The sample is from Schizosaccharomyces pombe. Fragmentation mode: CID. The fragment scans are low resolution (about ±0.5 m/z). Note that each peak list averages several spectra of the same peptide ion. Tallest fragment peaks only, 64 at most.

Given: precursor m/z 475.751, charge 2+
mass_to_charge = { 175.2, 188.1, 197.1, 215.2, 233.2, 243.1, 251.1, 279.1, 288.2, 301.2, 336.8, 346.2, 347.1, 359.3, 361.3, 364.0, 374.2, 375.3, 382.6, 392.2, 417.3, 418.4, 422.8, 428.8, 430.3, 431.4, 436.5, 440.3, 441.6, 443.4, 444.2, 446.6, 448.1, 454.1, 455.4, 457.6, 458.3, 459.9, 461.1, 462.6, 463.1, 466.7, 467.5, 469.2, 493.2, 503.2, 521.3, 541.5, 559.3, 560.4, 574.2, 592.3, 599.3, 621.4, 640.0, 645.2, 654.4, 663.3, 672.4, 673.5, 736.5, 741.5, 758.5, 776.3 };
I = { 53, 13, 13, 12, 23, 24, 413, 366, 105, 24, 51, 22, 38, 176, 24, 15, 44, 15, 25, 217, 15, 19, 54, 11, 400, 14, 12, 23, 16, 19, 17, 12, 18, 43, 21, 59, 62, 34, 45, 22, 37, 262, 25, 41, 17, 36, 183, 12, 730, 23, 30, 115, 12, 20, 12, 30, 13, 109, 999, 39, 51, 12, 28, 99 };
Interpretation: DYLEAALR - confident, 99%
Modifications: none
Intensity explained: 82%
Bond coverage: 6 of 7
Species: Schizosaccharomyces pombe
Assignments: 175.2 = y1, 251.1 = a2, 279.1 = b2, 288.2 = y2, 336.8 = y6(2+), 359.3 = y3, 374.2 = b3-H2O, 375.3 = b3-H2O M+1, 392.2 = b3, 430.3 = y4, 431.4 = y4 M+1, 466.7 = p-H2O(2+), 503.2 = b4-H2O, 521.3 = b4, 559.3 = y5, 560.4 = y5 M+1, 574.2 = b5-H2O, 592.3 = b5, 645.2 = b6-H2O, 663.3 = b6, 672.4 = y6, 673.5 = y6 M+1, 776.3 = b7